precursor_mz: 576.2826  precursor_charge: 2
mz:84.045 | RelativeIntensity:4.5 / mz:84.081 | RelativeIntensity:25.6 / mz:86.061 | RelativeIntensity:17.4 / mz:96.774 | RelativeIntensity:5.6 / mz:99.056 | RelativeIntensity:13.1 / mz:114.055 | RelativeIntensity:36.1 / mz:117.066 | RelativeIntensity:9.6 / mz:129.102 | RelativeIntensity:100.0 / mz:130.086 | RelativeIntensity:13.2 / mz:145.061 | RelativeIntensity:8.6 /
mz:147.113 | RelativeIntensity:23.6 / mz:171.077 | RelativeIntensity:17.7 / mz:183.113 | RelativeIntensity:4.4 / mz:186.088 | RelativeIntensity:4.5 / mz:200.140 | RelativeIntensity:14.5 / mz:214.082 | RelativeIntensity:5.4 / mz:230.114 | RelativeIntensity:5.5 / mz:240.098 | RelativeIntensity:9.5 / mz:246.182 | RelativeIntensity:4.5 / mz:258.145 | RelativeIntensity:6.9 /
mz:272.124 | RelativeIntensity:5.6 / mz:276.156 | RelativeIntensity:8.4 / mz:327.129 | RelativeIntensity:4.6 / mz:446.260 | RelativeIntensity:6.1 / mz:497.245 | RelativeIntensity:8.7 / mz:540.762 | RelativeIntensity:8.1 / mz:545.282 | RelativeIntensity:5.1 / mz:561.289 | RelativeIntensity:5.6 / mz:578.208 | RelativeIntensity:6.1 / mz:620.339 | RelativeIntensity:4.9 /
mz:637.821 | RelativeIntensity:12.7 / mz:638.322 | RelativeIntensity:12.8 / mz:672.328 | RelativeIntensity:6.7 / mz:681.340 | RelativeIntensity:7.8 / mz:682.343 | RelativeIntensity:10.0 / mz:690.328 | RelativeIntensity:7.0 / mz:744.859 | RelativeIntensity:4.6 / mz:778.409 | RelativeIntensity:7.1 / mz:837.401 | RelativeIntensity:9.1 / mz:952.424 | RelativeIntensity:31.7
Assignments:
y1 +K 147.113
y2 +E 276.156
y4 +AV 446.260
y5 +D 561.289
y6 +E 690.328
y7 +F 837.401
y8 +D 952.424
y9++ +K 540.762
b2 +AK 200.140
y1-H2O 129.102
y1-NH3 130.086
y2-H2O 258.145
y6-H2O 672.328
b2-NH3 183.113
immonium E-H2O 84.045
immonium K-NH3 84.081
Candidate: AKDFEDAVEK - 0.99
Mods: none
Theoretical neutral mass: 1150.5506 Da
Precursor mass error: +0.0 ppm
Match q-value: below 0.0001
Observed mass: 1150.551 Da
Order taken from the database: A7-V8

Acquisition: The study's record names Escherichia coli and Bacillus subtilis subsp. subtilis 6051-HGW. Experimental condition: strain: K12; material: cells; medium: M9 minimal medium with glucose; treatment: glucose-2-13C labeling; dose: 0% 13C2 glucose (natural abundance). Digestion: trypsin. Instrument and fragmentation method: Q Exactive Plus, HCD.